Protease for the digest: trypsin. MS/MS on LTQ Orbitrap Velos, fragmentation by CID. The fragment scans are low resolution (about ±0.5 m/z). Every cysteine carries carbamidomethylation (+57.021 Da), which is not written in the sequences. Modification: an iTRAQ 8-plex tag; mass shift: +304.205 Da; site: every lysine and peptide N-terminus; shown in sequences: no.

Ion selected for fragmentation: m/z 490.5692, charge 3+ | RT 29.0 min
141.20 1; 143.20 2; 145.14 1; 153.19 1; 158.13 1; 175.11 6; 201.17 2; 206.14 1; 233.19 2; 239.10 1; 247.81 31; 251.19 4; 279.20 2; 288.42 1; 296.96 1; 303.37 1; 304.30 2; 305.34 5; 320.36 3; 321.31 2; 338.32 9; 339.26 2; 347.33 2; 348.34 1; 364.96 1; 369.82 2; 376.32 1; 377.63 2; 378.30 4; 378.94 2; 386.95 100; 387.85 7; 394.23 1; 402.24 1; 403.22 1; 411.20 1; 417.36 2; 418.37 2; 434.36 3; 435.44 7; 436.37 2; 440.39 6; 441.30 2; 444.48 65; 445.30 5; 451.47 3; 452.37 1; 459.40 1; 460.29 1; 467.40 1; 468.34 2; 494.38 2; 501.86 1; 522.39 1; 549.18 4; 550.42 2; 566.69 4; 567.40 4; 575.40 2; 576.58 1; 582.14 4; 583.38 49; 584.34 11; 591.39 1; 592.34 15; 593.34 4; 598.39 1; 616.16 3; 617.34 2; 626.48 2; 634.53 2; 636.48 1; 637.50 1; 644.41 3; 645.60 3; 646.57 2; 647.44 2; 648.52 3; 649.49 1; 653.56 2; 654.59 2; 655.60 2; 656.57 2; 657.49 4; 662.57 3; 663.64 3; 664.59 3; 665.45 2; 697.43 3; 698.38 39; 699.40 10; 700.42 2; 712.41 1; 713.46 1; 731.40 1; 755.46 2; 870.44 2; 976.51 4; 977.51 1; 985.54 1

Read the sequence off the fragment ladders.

For precursor m/z 490.5692 and charge 3+: neutral mass 1468.686 Da.

Reading from the C-terminal end, the y series starts at water plus a proton (19.018):
y1 175.11: +156.09 = R
y2 338.32: +163.21 = Y
y3 494.38: +156.06 = R
Last y ion to MH+: 975.31 = a gap that this step does not resolve

b fragments, read from the N-terminus, starting with one proton (1.007):
b1 468.34: +467.33 = Y with the terminal +304.21
b2 583.38: +115.04 = D
b3 698.38: +115.00 = D
b5 976.51: +278.13 = a gap (could be D + Y, or F + M, or M + M(+15.99), in either order)
Subtract the last b ion from the whole peptide (MH+, less water): 475.17 = a gap that this step does not resolve

Together the steps give YDD[gap 278.13]RYR, with each open stretch written as its mass.

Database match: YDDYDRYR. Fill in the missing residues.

278.13 Da is YD, whose residues add up to 278.090.
Its calculated mass is 1468.689 Da, and the precursor gives 1468.686.

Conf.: 99%
Fragment ions: 175.11 -> y1 | 247.81 -> y3++ | 305.34 -> y4++ | 338.32 -> y2 | 386.95 -> y5++ | 440.39 -> a1 | 444.48 -> y6++ | 468.34 -> b1 | 494.38 -> y3 | 583.38 -> b2 | 584.34 -> b2 isotope | 592.34 -> y4-NH3 | 593.34 -> y4-NH3 isotope | 648.52 -> b7++ | 698.38 -> b3 | 699.40 -> b3 isotope | 976.51 -> b5 | 977.51 -> b5 isotope